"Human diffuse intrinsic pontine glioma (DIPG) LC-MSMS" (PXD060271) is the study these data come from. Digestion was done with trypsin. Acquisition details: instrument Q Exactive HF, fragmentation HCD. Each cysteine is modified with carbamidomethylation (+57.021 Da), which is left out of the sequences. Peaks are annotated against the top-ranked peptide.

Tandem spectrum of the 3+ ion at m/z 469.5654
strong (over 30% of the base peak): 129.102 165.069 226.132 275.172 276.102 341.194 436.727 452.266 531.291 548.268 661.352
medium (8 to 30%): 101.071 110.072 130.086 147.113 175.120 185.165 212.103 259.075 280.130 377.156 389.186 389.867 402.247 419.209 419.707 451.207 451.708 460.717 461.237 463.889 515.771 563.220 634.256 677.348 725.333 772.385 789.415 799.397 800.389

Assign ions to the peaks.
imm. Q	101.071
imm. H	110.072
y1	175.120
a2	212.103
b3	377.156
y10+++	389.867
y3	402.247
precursor-NH3+++	463.889
y9++	515.771
y4	531.291
b5	563.220
b6	634.256

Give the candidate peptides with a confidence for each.
(pyro)-QQHGEANKENIR
Confidence in the match: 99%
Other contenders: none in contention